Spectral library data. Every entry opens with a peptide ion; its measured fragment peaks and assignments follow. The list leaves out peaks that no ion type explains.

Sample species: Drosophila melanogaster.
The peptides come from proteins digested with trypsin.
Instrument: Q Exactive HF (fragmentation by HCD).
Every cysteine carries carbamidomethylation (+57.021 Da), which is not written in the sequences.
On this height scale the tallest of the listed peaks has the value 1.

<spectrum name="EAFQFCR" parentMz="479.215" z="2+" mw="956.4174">
<mz_array>84.0451 101.0717 102.0555 120.0811 173.0924 175.1190 183.0768 201.0872 335.1503 482.2176 593.2518 610.2771 757.3424</mz_array>
<intensity_array>0.07 0.06 0.05 1.00 0.12 0.15 0.09 0.06 0.09 0.31 0.20 0.17 0.10</intensity_array>
<label>"imm(E-H2O)" "imm(Q)" "a1+" "imm(F)" "a2+" "y1+" "b2-H2O+" "b2+" "y2+" "y3+" "y4-NH3+" "y4+" "y5+"</label>
</spectrum>
ID confidence: confident, 99%